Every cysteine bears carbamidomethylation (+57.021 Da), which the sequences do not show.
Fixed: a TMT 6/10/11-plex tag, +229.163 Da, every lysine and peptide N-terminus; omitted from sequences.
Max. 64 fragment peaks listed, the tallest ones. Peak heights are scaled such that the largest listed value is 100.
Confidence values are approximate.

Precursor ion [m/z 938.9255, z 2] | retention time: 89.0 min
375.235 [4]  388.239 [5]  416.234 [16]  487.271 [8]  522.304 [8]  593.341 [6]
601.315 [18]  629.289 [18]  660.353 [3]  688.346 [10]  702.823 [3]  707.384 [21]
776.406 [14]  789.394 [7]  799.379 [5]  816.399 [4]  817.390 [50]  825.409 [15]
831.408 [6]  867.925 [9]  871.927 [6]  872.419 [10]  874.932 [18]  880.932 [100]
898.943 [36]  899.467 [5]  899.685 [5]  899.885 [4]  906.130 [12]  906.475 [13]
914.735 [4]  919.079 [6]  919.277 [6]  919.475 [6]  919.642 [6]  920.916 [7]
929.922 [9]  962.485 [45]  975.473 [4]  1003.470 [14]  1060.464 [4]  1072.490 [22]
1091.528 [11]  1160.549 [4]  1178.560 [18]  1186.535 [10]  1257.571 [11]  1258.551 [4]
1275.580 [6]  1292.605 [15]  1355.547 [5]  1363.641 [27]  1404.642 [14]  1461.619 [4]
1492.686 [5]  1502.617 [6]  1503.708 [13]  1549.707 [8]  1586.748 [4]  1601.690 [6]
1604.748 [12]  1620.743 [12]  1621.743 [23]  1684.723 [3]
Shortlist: {"GEANSEWS[Phospho]NAFVTR": "confident, 99%"}
Modifications: phosphorylation on S8
Monoisotopic mass: 1875.8355 Da
Precursor mass error: +0.5 ppm
Bonds covered: 11 of 13
Neutral mass: 1875.836 Da
Order not fixed by the main ion series: G1-E2, T13-R14
Fragment annotation:
375.235 [4][y(3)]  388.239 [5][a(2)]  416.234 [16][b(2)]  487.271 [8][b(3)]  522.304 [8][y(4)]  593.341 [6][y(5)]
601.315 [18][b(4)]  629.289 [18][?]  660.353 [3][a(5)]  688.346 [10][b(5)]  702.823 [3][?]  707.384 [21][y(6)]
776.406 [14][y(7)-H3PO4]  789.394 [7][a(6)]  799.379 [5][b(6)-H2O]  816.399 [4][?]  817.390 [50][b(6)]  825.409 [15][?]
831.408 [6][?]  867.925 [9][?]  871.927 [6][?]  872.419 [10][?]  874.932 [18][?]  880.932 [100][?]
898.943 [36][?]  899.467 [5][?]  899.685 [5][?]  899.885 [4][?]  906.130 [12][?]  906.475 [13][?]
914.735 [4][?]  919.079 [6][?]  919.277 [6][?]  919.475 [6][?]  919.642 [6][?]  920.916 [7][?]
929.922 [9][prec-H2O^2]  962.485 [45][y(8)-H3PO4]  975.473 [4][a(7)]  1003.470 [14][b(7)]  1060.464 [4][y(8)]  1072.490 [22][b(8)-H3PO4]
1091.528 [11][y(9)-H3PO4]  1160.549 [4][?]  1178.560 [18][y(10)-H3PO4]  1186.535 [10][b(9)-H3PO4]  1257.571 [11][b(10)-H3PO4]  1258.551 [4][?]
1275.580 [6][?]  1292.605 [15][y(11)-H3PO4]  1355.547 [5][b(10)]  1363.641 [27][y(12)-H3PO4]  1404.642 [14][b(11)-H3PO4]  1461.619 [4][y(12)]
1492.686 [5][y(13)-H3PO4]  1502.617 [6][b(11)]  1503.708 [13][b(12)-H3PO4]  1549.707 [8][?]  1586.748 [4][?]  1601.690 [6][b(12)]
1604.748 [12][b(13)-H3PO4]  1620.743 [12][?]  1621.743 [23][?]  1684.723 [3][b(13)-H2O]

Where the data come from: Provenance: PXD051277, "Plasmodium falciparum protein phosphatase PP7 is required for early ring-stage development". Material from Plasmodium falciparum 3D7 was analysed. Proteins were digested with trypsin. Instrument and fragmentation method: Orbitrap Eclipse, CID.